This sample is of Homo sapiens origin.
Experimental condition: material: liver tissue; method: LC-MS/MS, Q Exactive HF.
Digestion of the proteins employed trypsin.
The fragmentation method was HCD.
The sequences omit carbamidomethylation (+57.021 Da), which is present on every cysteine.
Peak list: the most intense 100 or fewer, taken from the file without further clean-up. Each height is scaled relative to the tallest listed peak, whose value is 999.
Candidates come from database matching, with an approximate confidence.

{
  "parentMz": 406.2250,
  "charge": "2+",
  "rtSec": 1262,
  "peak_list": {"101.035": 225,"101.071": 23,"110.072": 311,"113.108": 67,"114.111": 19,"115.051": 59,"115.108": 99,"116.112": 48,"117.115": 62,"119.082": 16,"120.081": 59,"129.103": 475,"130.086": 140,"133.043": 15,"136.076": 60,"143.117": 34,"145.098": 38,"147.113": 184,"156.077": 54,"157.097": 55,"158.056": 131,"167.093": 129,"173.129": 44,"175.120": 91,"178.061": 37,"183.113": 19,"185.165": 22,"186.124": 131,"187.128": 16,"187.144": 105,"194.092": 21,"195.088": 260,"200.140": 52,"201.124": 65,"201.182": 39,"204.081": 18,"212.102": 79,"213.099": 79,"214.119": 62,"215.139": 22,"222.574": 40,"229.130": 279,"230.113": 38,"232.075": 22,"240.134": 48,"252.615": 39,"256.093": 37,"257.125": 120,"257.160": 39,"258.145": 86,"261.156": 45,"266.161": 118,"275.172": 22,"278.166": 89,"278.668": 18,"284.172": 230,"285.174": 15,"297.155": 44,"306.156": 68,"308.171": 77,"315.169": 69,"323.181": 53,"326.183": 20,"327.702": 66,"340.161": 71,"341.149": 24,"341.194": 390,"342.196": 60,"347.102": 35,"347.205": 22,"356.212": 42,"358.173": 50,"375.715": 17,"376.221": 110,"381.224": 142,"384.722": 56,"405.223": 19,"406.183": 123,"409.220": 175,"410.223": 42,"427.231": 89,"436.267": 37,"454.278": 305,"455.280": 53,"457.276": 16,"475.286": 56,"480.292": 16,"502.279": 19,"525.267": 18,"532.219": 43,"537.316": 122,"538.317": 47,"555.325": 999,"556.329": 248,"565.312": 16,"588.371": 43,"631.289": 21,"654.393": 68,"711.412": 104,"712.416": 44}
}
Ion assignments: y5 = 555.325 | y1-18 = 129.103 | y3 = 341.194 | immonium H = 110.072 | y4 = 454.278 | a3 = 229.130 | int GH = 195.088 | y5 M+1 = 556.329 | y2 = 284.172 | b1 = 101.035 | y1 = 147.113 | int TLGH = 409.220 | y1-17 = 130.086 | b2 = 158.056 | int GH-28 = 167.093 | y5-18 = 537.316 | b3 = 257.125 | y2-18 = 266.161 | int TL-28 = 187.144 | y7 = 711.412 | y5(2+) = 278.166 | int GVT = 258.145 | int LGH = 308.171 | b4-18 = 340.161 | y6 = 654.393 | y6(2+) = 327.702 | int VT = 201.124 | y3 M+1 = 342.196 | int GV = 157.097 | y4 M+1 = 455.280 | y3-18 = 323.181 | b4 = 358.173 | int GVT-18 = 240.134 | y5-18 M+1 = 538.317 | y7 M+1 = 712.416 | int VT-28 = 173.129 | int TLGH M+1 = 410.223 | y7(2+) = 356.212 | y4-18 = 436.267 | y7-18(2+) = 347.205 | int TL = 215.139 | int VT-18 = 183.113 | y5(2+) M+1 = 278.668 | y2 M+1 = 285.174
Putative peptide: (+43.01)-GGVTLGHK (prob. 99%)
Mods: carbamylation on the N-terminus; Formula: C34H58N12O11; Calculated mass: 810.4348 Da; Share of listed intensity explained: 70%; Bonds covered: 7 of 7; Source protein: Sorbitol dehydrogenase (SORD, Q00796); Position in protein: 168-175; Species: Homo sapiens; Neutral mass: 810.435 Da; Residues whose order the peaks leave open: none